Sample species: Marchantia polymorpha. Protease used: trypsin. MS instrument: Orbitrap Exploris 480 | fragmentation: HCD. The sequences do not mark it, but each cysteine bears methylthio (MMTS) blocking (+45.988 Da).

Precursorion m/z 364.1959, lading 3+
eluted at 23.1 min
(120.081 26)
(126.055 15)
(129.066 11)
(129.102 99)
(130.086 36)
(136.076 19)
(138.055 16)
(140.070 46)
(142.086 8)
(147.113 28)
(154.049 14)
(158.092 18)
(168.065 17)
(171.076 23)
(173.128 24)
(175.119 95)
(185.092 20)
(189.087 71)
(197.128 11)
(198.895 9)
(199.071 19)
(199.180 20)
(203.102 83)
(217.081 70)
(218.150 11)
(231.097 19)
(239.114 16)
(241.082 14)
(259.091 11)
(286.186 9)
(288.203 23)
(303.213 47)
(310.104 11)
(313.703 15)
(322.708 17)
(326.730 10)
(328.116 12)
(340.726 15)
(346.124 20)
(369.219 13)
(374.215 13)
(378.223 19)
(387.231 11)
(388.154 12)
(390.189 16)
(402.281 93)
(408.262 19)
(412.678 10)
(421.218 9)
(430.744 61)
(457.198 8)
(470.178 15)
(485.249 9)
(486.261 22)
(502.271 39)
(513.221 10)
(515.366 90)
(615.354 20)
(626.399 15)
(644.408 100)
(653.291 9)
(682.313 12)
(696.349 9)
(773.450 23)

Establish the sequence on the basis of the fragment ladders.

Precursor m/z = 364.1959, charge = 3+, neutral mass = 1089.566 Da.

y series | from C-terminus | start H2O + H+ (19.018):
y1 175.119: +156.101 = R
y2 303.213: +128.094 = K
y3 402.281: +99.068 = V
y4 515.366: +113.085 = L/I
y5 644.408: +129.042 = E
y6 773.450: +129.042 = E
The whole peptide (MH+) lies 317.12 above the last y ion, matching a gap that may be M + W (this step gives no order)

Combined: [317.12]EELVKR. These steps give only the mass of each gap. L is written for L/I.

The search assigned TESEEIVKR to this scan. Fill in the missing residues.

Gap 317.12 -> TES (317.122)
The peptide's calculated mass is 1089.567 Da.

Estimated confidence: 99%
Fragment matches: 158.092 y1-NH3+ | 175.119 y1+ | 189.087 int. ES-CO | 199.071 int. ES-H2O | 203.102 a2+ | 217.081 int. ES | 231.097 b2+ | 241.082 int. EE-H2O | 259.091 int. EE | 286.186 y2-NH3+ | 303.213 y2+ | 313.703 y5-H2O++ | 322.708 y5++ | 328.116 int. ESE-H2O | 346.124 int. ESE | 378.223 y6-H2O++ | 387.231 y6++ | 402.281 y3+ | 430.744 y7++ | 486.261 y8-H2O++ | 515.366 y4+ | 626.399 y5-H2O+ | 644.408 y5+ | 773.450 y6+